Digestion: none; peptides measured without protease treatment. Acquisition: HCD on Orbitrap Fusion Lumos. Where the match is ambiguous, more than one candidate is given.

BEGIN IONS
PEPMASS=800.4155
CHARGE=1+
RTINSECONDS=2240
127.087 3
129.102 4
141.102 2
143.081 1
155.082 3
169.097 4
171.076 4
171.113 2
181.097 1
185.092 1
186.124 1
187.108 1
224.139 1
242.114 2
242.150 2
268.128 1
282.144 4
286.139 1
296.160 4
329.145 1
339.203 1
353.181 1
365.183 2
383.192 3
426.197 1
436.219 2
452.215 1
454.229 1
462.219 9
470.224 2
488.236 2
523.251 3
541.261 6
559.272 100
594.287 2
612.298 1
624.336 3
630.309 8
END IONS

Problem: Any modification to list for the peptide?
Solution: No, there is none to report.

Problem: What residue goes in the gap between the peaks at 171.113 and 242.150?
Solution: Between the peaks lies a gap of 71.037, matching alanine (A), for which the residue mass is 71.037.

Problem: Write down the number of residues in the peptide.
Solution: It contains 9 residues.

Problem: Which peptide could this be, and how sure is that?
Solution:
#1 AVAPPSTSA [0.99]

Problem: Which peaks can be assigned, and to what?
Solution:
141.102: int AP-CO
169.097: int AP
171.113: b2
185.092: int PS
242.150: b3
268.128: int PST-H2O
282.144: int PPS
286.139: int PST
339.203: b4
353.181: int APPS
383.192: int PPST
462.219: y5
470.224: int PPSTS
541.261: y6-H2O
559.272: y6
612.298: y7-H2O
624.336: b7
630.309: y7

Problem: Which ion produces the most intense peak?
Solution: mz=559.272; ion=y6; description=the last 6 residues (PPSTSA), charge 1+

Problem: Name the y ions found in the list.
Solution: y5, y6 and y7.

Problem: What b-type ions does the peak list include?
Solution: b2, b3, b4 and b7.